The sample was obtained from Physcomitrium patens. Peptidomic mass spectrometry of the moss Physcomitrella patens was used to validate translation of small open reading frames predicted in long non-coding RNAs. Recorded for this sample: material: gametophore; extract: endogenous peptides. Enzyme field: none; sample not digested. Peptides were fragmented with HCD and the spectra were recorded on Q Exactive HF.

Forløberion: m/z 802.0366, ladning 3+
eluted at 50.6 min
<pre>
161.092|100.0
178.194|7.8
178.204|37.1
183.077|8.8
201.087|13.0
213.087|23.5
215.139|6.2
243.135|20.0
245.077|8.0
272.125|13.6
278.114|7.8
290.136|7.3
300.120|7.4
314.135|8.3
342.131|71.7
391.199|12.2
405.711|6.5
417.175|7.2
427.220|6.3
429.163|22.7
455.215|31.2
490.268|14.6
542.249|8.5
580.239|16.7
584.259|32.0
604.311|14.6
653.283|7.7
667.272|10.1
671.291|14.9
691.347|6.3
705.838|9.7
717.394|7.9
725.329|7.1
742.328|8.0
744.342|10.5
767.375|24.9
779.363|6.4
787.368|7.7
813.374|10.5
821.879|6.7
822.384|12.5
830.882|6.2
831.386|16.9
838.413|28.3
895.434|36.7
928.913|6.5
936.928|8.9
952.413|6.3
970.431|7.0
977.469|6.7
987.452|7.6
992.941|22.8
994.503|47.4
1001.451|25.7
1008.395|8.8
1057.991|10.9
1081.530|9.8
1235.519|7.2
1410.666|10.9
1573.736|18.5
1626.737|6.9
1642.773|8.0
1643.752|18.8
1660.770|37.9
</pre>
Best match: FDKVNYAGVSTNNYSPDELEAA (prob. 0.99)
PTMs: none; Molecular formula: C105H154N26O39; Calculated mass: 2403.0866 Da; Share of listed intensity explained: 76%; Bond coverage: 15 of 21; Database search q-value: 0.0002
Peak labels:
161.092,y2
342.131,internal PDE
994.503,b9
1660.770,b15
895.434,b8
584.259,internal PDELE
455.215,internal PDEL
838.413,b7
1001.451,b18²⁺
767.375,b6
213.087,internal PD
992.941,b18-NH3²⁺
429.163,internal SPDE
243.135,internal EL
1643.752,b15-NH3
1573.736,b14
490.268,b4
604.311,b5
272.125,y3-H2O
201.087,internal EA
822.384,b15-H2O²⁺+i
391.199,b3
1057.991,b19²⁺
1410.666,b13
744.342,y7
1081.530,b10
705.838,b13²⁺
936.928,b17²⁺
183.077,internal EA-H2O
245.077,internal DE
278.114,internal NY
787.368,b14²⁺
300.120,internal SPD
290.136,y3
417.175,internal STNN
977.469,b9-NH3
821.879,b15-H2O²⁺
830.882,b15²⁺
215.139,internal EL-CO